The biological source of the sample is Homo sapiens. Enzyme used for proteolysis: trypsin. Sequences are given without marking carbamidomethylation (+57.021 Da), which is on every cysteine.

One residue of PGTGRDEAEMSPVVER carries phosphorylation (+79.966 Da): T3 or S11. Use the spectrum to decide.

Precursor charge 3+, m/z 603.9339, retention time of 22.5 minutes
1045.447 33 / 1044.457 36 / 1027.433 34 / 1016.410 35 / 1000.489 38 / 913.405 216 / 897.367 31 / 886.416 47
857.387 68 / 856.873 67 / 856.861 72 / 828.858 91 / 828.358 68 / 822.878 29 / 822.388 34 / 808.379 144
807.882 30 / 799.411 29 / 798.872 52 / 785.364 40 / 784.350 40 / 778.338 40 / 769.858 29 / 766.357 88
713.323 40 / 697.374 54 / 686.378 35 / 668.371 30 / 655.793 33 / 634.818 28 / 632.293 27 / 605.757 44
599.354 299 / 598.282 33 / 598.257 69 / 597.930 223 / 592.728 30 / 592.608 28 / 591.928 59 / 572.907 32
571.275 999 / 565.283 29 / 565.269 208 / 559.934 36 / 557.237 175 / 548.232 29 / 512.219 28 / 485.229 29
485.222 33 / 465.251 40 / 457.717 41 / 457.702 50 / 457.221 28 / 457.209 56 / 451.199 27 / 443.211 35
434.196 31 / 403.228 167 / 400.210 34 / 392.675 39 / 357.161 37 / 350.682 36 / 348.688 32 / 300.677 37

PGTGRDEAEMS[Phospho]PVVER, with S11 as the site. On the basis of b9++ at 457.209, b7 at 713.323 and b9 at 913.405, the site that fits is S11, not T3.

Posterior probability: 99%
Marked peaks: y3 = 403.23, y5 = 599.35, y6 = 766.36, y14++ = 828.36, y15++ = 856.87, b7 = 713.32, b7++ = 357.16, b8 = 784.35, b8++ = 392.68, b9 = 913.41, b9++ = 457.21, b10 = 1044.46, y6-H3PO4 = 668.37, y7-H3PO4 = 799.41, y7-H3PO4++ = 400.21, y15-H3PO4++ = 807.88, b10-NH3 = 1027.43, b11-H3PO4++ = 557.24, b12-H3PO4++ = 605.76, p-H3PO4+++ = 571.28, p-H2O+++ = 597.93, p-NH3+++ = 598.26, y14++ isotope = 828.86